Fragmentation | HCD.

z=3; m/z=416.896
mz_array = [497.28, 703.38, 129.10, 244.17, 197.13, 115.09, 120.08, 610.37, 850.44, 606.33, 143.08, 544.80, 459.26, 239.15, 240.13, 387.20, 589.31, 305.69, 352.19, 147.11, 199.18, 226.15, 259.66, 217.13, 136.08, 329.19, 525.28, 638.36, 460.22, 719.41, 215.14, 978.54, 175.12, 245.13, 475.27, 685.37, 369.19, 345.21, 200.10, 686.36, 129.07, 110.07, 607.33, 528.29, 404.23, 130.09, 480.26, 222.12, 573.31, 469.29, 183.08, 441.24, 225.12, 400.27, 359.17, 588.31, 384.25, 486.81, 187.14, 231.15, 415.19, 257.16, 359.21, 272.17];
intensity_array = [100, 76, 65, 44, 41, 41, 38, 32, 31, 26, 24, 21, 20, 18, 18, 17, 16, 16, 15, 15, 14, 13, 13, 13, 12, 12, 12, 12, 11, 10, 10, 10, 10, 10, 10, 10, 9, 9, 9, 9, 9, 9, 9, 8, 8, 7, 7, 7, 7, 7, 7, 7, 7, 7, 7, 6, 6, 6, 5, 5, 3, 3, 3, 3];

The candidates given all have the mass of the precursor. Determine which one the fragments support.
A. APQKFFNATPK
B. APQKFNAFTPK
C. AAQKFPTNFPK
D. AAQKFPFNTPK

Option D, AAQKFPFNTPK. Matched fragment ions of the b and y series: 4 for A, 5 for B, 9 for C and 11 for D.

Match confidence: 99%
Explained peaks:
115.09,a2
120.08,immonium F
129.10,y1-H2O
130.09,y1-NH3
143.08,b2
147.11,y1
200.10,int AQ
217.13,int FP-CO
226.15,y2-H2O
244.17,y2
245.13,int FP
257.16,int QK
345.21,y3
352.19,y6++
359.17,int PFN
387.20,b7-NH3++
404.23,int QKF
441.24,y4-H2O
459.26,y4
460.22,int PFNT
475.27,int AQKF
528.29,b5-H2O
544.80,y9-H2O++
588.31,y5-H2O
589.31,y10++
606.33,y5
685.37,y6-H2O
686.36,y6-NH3
703.38,y6
850.44,y7
978.54,y8